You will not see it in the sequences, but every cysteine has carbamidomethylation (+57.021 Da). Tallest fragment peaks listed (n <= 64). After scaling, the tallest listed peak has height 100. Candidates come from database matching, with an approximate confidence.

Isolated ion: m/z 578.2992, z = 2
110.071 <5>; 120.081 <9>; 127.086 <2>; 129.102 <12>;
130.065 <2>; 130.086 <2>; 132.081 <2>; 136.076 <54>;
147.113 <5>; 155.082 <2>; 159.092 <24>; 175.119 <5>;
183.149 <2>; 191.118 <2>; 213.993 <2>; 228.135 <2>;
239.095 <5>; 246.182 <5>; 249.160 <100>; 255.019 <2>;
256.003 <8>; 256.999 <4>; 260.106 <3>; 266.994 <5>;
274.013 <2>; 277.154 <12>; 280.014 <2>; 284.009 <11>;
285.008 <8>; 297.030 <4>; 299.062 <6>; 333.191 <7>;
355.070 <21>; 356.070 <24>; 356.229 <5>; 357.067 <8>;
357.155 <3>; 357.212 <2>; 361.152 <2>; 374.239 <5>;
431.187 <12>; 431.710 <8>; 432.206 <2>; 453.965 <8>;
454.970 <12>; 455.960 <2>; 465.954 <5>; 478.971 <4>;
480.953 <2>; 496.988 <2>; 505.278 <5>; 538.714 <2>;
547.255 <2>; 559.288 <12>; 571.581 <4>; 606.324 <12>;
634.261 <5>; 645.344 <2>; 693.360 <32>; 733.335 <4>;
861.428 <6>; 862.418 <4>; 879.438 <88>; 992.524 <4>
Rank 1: YIWSTMQVK - almost certain
Elemental formula: C54H82N12O14S | Intensity explained: 63% | Cleavages seen: 8 of 8 | Organism: Homo sapiens
Ion assignments:
110.071 <5> "?"; 120.081 <9> "?"; 127.086 <2> "?"; 129.102 <12> "y1-H2O+";
130.065 <2> "?"; 130.086 <2> "y1-NH3+"; 132.081 <2> "?"; 136.076 <54> "Imm-Y";
147.113 <5> "y1+"; 155.082 <2> "?"; 159.092 <24> "Imm-W"; 175.119 <5> "?";
183.149 <2> "?"; 191.118 <2> "?"; 213.993 <2> "?"; 228.135 <2> "int(QV)";
239.095 <5> "?"; 246.182 <5> "y2+"; 249.160 <100> "a2+"; 255.019 <2> "?";
256.003 <8> "?"; 256.999 <4> "?"; 260.106 <3> "int(MQ)"; 266.994 <5> "?";
274.013 <2> "?"; 277.154 <12> "b2+"; 280.014 <2> "?"; 284.009 <11> "?";
285.008 <8> "?"; 297.030 <4> "?"; 299.062 <6> "?"; 333.191 <7> "?";
355.070 <21> "?"; 356.070 <24> "?"; 356.229 <5> "y3-H2O+"; 357.067 <8> "?";
357.155 <3> "?"; 357.212 <2> "y3-NH3+"; 361.152 <2> "int(TMQ)"; 374.239 <5> "y3+";
431.187 <12> "?"; 431.710 <8> "y7-NH3++"; 432.206 <2> "?"; 453.965 <8> "?";
454.970 <12> "?"; 455.960 <2> "?"; 465.954 <5> "?"; 478.971 <4> "?";
480.953 <2> "?"; 496.988 <2> "?"; 505.278 <5> "y4+"; 538.714 <2> "?";
547.255 <2> "?"; 559.288 <12> "?"; 571.581 <4> "?"; 606.324 <12> "y5+";
634.261 <5> "?"; 645.344 <2> "?"; 693.360 <32> "y6+"; 733.335 <4> "?";
861.428 <6> "y7-H2O+"; 862.418 <4> "y7-NH3+"; 879.438 <88> "y7+"; 992.524 <4> "y8+"

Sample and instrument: The sample was sourced from Homo sapiens. Proteins were proteolysed with trypsin. The fragments were produced by HCD.